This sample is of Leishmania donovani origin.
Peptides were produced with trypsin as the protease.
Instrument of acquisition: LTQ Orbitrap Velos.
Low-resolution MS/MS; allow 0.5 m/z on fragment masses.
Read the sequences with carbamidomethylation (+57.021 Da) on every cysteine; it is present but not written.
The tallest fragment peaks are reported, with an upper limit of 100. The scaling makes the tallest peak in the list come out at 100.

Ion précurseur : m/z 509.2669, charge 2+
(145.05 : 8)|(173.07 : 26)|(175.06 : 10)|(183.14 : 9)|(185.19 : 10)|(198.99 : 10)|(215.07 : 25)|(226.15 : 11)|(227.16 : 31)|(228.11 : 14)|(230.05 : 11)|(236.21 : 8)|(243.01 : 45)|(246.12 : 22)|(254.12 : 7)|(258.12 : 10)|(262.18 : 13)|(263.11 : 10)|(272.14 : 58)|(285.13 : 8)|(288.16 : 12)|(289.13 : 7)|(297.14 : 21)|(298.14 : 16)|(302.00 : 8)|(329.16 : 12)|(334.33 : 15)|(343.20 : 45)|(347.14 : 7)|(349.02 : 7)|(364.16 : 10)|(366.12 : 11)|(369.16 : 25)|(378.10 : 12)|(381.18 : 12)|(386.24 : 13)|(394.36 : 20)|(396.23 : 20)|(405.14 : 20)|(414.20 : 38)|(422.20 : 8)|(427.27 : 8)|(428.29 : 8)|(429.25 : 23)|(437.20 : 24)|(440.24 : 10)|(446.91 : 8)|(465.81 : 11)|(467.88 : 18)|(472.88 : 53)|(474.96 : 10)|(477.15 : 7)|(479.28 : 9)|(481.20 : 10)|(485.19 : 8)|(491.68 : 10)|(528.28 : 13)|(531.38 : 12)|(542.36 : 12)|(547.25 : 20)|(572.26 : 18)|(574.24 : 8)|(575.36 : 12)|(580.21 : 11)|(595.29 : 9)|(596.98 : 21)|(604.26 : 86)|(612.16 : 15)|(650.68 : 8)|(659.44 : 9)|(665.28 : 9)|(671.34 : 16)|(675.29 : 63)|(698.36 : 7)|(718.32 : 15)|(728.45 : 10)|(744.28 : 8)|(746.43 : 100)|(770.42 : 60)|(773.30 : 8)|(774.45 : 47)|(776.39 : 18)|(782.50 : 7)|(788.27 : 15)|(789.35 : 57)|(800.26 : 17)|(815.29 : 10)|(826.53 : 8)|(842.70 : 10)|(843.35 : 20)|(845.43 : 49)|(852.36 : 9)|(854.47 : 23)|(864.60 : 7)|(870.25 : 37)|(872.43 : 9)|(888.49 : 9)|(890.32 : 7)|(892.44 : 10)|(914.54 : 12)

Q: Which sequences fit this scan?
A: TAVAAGEAEAK
Match confidence: 0.99

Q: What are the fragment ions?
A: a2 = 145.05; b2 = 173.07; b3-H2O = 254.12; b3 = 272.14; y3-H2O or y7-H2O++ = 329.16; b4 = 343.20; y3 = 347.14; b5-H2O = 396.23; b5 = 414.20; y5 = 547.25; y6 = 604.26; b8 = 671.34; y7 = 675.29; y8 = 746.43; b9 = 800.26; y9 = 845.43

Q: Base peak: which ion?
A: That peak, m/z 746.43, is y8: the last 8 residues (AAGEAEAK), charge 1+.

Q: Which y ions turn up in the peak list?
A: y3, y5, y6, y7, y8 and y9.

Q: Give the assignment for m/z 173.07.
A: That peak, m/z 173.07, is b2: the first 2 residues (TA), charge 1+.

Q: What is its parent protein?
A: PH-like domain-containing protein (CGC20_28140, A0A504WZF4), residues 1239 to 1249; the same sequence is also encoded elsewhere (other genes: 1).